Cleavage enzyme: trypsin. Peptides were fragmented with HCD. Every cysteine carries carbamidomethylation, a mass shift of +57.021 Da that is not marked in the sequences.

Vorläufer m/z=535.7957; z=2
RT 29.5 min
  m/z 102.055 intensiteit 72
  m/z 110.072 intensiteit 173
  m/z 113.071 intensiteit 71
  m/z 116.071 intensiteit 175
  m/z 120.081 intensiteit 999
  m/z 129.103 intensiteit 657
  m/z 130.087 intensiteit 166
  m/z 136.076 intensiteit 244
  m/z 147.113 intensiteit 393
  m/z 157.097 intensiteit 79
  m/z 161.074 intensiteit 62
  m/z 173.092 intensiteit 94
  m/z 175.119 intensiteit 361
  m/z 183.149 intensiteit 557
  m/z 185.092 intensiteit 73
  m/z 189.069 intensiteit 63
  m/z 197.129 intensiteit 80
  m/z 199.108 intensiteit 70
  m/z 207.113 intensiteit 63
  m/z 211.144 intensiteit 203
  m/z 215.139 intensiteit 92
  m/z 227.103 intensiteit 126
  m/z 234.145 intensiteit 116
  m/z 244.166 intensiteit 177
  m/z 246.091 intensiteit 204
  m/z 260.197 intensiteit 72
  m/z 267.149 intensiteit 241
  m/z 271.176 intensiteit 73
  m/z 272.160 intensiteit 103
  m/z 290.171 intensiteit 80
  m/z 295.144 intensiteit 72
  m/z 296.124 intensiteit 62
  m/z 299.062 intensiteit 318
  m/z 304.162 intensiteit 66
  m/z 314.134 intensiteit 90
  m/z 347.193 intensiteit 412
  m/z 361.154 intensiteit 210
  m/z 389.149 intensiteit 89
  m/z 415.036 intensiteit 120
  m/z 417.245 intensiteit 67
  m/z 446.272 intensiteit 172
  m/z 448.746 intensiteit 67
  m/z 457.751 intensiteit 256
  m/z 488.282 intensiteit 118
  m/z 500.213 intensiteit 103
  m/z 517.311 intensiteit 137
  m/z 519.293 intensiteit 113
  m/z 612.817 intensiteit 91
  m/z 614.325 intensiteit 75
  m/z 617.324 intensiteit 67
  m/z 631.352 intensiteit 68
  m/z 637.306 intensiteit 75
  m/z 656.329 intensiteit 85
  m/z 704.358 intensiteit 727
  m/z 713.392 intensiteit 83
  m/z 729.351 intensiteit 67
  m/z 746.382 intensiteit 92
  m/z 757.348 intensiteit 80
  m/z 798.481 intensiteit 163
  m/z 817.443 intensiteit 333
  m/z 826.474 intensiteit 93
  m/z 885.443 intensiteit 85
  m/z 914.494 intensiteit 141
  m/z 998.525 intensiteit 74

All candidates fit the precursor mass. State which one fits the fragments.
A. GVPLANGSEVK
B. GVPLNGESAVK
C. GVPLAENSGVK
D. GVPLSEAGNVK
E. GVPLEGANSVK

Option: D; peptide: GVPLSEAGNVK.

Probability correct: 99%
Marked peaks: imm(E) 102.06, a2 129.10, y1-NH3 130.09, y1 147.11, b2 157.10, y4 417.25, y9-H2O 2+ 448.75, y9 2+ 457.75, y5 488.28, y6 617.32, y7 704.36, y8 817.44, y9 914.49